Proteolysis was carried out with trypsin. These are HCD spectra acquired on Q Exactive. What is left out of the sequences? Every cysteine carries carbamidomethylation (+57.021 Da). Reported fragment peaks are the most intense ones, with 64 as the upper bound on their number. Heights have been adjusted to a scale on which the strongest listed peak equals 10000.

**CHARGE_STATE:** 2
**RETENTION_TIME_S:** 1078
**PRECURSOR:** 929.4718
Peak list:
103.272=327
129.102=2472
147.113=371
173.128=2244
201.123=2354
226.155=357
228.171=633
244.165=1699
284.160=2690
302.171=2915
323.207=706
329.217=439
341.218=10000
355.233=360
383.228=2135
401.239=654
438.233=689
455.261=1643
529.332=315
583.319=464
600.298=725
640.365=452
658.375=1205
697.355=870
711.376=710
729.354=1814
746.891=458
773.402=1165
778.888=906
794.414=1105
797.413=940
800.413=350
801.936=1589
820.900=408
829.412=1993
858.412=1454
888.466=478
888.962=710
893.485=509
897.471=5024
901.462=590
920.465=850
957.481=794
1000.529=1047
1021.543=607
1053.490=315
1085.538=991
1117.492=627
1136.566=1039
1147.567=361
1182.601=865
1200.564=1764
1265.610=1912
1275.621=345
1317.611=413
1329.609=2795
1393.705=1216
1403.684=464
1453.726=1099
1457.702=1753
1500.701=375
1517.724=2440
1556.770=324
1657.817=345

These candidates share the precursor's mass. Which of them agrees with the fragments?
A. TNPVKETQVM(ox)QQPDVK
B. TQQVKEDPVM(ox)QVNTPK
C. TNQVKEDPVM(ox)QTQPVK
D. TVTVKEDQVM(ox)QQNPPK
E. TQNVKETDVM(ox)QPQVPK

Answer: D, TVTVKEDQVM(ox)QQNPPK.

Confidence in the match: high, 99%
What each peak is:
* 129.102 = y1-H2O
* 147.113 = y1
* 173.128 = a2
* 201.123 = b2
* 226.155 = y2-H2O
* 228.171 = VK internal
* 244.165 = y2
* 284.160 = b3-H2O
* 302.171 = b3
* 323.207 = y3-H2O
* 329.217 = TVK internal
* 341.218 = y3
* 383.228 = b4-H2O
* 401.239 = b4
* 438.233 = y4-NH3
* 455.261 = y4
* 529.332 = b5
* 583.319 = y5
* 640.365 = b6-H2O
* 658.375 = b6
* 697.355 = y12-CH4SO^2
* 711.376 = y6
* 729.354 = y12^2
* 746.891 = y13-CH4SO^2
* 773.402 = b7
* 778.888 = y13^2
* 794.414 = y7-CH4SO
* 797.413 = y14-CH4SO^2
* 820.900 = y14-NH3^2
* 829.412 = y14^2
* 858.412 = y7
* 893.485 = y8-CH4SO
* 897.471 = precursor-CH4SO^2
* 901.462 = b8
* 920.465 = precursor-H2O^2
* 957.481 = y8
* 1000.529 = b9
* 1021.543 = y9-CH4SO
* 1085.538 = y9
* 1136.566 = y10-CH4SO
* 1147.567 = b10
* 1200.564 = y10
* 1265.610 = y11-CH4SO
* 1275.621 = b11
* 1329.609 = y11
* 1393.705 = y12-CH4SO
* 1403.684 = b12
* 1453.726 = b13-CH4SO
* 1457.702 = y12
* 1500.701 = b13-NH3
* 1517.724 = b13
* 1556.770 = y13
* 1657.817 = y14